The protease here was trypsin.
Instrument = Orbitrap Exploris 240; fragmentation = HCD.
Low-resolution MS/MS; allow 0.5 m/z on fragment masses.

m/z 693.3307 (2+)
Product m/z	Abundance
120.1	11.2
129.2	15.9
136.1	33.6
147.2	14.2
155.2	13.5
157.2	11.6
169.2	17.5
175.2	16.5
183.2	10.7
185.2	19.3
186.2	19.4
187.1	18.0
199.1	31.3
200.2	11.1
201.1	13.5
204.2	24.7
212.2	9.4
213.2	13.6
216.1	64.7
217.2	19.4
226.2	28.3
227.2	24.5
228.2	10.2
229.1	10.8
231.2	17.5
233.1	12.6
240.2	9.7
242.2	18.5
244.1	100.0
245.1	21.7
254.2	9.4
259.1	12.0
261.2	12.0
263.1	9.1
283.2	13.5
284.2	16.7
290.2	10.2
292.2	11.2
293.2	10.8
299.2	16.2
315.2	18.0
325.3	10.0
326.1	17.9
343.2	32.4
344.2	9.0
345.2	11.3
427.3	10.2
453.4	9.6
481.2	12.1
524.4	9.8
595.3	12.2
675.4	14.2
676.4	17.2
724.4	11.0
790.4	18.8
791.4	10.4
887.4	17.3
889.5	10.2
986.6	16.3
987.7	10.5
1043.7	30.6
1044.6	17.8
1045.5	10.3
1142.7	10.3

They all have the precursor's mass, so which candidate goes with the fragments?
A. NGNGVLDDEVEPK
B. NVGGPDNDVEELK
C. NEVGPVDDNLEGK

Candidate C: NEVGPVDDNLEGK.

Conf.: 99%
Explained peaks: 129.2 = y1-H2O, 147.2 = y1, 186.2 = y2-H2O, 204.2 = y2, 216.1 = a2, 226.2 = b2-H2O, 244.1 = b2, 315.2 = a3 or y3-H2O, 325.3 = b3-H2O, 326.1 = b3-NH3, 343.2 = b3, 675.4 = y6, 790.4 = y7, 791.4 = y7 M+1, 889.5 = y8, 986.6 = y9, 987.7 = y9 M+1, 1043.7 = y10, 1044.6 = y10 M+1, 1142.7 = y11